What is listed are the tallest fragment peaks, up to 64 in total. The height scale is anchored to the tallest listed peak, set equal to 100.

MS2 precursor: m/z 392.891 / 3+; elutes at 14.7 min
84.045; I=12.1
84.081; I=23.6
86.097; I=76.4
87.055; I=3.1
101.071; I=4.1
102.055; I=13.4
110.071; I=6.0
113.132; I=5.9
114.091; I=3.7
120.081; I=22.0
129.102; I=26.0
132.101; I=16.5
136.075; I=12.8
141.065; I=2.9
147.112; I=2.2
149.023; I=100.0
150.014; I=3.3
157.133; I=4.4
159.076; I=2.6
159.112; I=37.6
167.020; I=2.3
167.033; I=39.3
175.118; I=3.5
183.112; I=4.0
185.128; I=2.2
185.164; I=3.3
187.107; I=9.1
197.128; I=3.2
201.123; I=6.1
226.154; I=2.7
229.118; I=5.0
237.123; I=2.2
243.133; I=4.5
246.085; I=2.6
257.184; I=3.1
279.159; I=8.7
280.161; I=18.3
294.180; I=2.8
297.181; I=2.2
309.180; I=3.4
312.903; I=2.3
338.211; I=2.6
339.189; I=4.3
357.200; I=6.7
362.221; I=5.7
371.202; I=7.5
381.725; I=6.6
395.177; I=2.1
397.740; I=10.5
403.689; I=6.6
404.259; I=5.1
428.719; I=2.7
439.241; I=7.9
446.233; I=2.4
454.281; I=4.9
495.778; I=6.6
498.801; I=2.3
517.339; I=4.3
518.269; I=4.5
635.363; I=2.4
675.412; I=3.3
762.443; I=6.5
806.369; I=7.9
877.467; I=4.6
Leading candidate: SVLDSSALKTR
How sure: 0.99
Could also be: -
Modified residues: none | Monoisotopic mass: 1175.6510 Da | Backbone bonds with an ion: 7 of 10 | Organism: Homo sapiens | Precursor neutral mass: 1175.651 Da
Fragment ions: 84.08 Imm-K-NH3 | 86.10 Imm-L/I | 159.11 a2 | 175.12 y1 | 187.11 b2 | 338.21 y6++ | 381.73 y7++ | 404.26 y3 | 439.24 y8++ | 495.78 y9++ | 517.34 y4 | 675.41 y6 | 762.44 y7 | 877.47 y8

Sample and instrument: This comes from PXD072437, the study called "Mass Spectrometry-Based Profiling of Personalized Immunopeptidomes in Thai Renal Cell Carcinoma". This sample is of Homo sapiens origin. Immunopeptidomes of renal cell carcinoma tumours from 13 patients were profiled to find tumour-specific HLA class I ligands and neoantigens. Patient exome sequencing gave personalised protein databases. Peptides were identified by database search and de novo sequencing, and each tumour's peptides were fractionated and run as a fraction series. Sample conditions: material: kidney tumour tissue; clinical group: renal cell carcinoma; extract: HLA class I immunopeptides (W6/32 immunoprecipitation); fraction: 2. Keep in mind that nobody digested this sample with a protease before measuring it. Instrument = Q Exactive HF.